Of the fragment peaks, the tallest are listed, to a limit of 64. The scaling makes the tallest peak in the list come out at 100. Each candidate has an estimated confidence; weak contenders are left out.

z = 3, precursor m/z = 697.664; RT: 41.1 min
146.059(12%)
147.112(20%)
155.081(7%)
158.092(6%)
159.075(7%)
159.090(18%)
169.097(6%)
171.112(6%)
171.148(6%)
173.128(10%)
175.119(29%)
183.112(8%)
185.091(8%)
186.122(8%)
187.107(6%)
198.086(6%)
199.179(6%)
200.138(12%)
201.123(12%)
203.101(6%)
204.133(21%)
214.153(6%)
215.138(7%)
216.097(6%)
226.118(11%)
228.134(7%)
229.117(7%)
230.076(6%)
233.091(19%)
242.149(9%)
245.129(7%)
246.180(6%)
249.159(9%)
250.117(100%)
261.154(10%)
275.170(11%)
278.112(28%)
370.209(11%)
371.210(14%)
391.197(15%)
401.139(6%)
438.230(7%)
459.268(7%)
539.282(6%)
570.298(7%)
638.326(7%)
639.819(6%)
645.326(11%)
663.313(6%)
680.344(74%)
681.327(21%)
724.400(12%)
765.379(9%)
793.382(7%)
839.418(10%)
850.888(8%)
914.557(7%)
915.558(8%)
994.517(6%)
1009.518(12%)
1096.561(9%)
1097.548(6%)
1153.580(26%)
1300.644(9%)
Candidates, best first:
1) NYIDGGGNFGSGLDK(+57.02)TYAGK	65%
2) NYIDGGGNFGSGLD(+57.02)KTYAGK	20%
Organism: Phaeodactylum tricornutum
Peak annotations (best match): y1 147.112; y2 204.133; y3 275.170; y4 438.230; y5 539.282; y6 724.400; y7 839.418; y9 1009.518; y10 1096.561; y11 1153.580; y12 1300.644; y16++ 793.382; y17++ 850.888; b2 278.112; b3 391.197; y2-H2O 186.122; y2-NH3 187.107; a2 250.117; internal DGG 230.076

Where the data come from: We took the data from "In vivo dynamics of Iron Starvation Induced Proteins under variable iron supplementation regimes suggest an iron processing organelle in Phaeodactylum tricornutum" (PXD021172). Origin (species): Phaeodactylum tricornutum. Conditions of this sample: material: cells. Protease: trypsin. Run on Q Exactive Plus.